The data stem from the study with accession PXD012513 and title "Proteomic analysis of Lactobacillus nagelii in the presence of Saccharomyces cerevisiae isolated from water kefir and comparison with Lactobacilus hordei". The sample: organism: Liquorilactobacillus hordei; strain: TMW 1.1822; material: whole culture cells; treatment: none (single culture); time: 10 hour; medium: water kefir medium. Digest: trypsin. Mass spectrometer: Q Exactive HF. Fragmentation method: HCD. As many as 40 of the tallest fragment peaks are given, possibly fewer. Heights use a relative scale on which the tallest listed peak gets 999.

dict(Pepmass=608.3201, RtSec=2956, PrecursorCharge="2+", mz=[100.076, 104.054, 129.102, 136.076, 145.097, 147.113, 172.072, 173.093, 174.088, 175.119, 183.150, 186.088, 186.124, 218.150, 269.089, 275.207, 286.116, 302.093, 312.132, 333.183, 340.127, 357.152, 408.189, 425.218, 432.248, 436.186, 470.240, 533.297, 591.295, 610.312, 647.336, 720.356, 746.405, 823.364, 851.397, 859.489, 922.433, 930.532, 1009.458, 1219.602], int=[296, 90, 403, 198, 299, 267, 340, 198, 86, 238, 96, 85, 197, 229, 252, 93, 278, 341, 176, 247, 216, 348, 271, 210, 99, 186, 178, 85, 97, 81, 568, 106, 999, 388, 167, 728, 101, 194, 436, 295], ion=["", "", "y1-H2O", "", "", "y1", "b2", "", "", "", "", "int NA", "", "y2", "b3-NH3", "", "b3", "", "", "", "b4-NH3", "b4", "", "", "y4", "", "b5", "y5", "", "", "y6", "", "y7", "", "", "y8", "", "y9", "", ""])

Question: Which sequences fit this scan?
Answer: GNNALVNTVDAK
How sure: secure, 99%

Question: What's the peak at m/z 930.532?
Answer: m/z 930.532 = y9; the last 9 residues (ALVNTVDAK), charge 1+.

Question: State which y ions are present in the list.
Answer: y1, y2, y4, y5, y6, y7, y8 and y9.

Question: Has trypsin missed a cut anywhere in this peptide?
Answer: None present.

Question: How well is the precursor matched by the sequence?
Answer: Against the calculated m/z of 608.3200, the error is +0.1 ppm.